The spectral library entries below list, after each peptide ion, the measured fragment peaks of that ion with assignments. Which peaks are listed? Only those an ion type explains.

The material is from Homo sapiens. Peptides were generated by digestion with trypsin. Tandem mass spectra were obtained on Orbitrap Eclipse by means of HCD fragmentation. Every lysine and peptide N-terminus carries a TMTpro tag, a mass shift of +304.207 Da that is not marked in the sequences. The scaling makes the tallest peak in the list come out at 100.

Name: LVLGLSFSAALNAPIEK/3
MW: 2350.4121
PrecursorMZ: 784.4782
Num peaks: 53
120.080 69 F immonium
157.133 6 int(AL-CO)
159.076 6 int(SA)
169.097 5 int(AP)
171.112 3 int(LG)
183.112 3 int(LS-H2O)
183.148 26 int(PI-CO)
185.128 3 int(AL)
186.087 6 int(NA)
201.123 4 int(LS)
207.112 10 int(SF-CO)
211.143 14 int(PI)
212.102 5 int(SAA-H2O)
217.096 10 int(SF-H2O)
228.133 8 int(LN)
230.113 5 int(SAA)
235.107 9 int(SF)
240.133 13 int(GLS-H2O)
243.133 3 int(IE)
258.144 5 int(GLS)
299.170 9 int(ALN)
305.214 18 intact tag
370.207 5 int(AALN)
390.303 13 a1+
395.753 12 y4++
418.298 43 b1+
451.319 45 y1+
489.372 5 a2+
517.366 55 b2+
562.351 10 y2-H2O+
580.362 57 y2+
630.450 50 b3+
687.471 100 b4+
693.446 20 y3+
772.561 9 a5+
790.499 77 y4+
800.556 63 b5+
861.536 12 y5+
869.577 46 b6-H2O+
887.588 37 b6+
958.549 4 y6-NH3+
975.580 8 y6+
1006.656 4 a7+
1016.645 7 b7-H2O+
1034.659 4 b7+
1103.678 4 b8-H2O+
1104.677 5 b8-H2O+ 13C
1121.688 6 b8+
1122.689 6 b8+ 13C
1174.717 3 b9-H2O+
1175.716 4 b9-H2O+ 13C
1263.761 4 b10+
1264.763 4 b10+ 13C
ID confidence: 0.99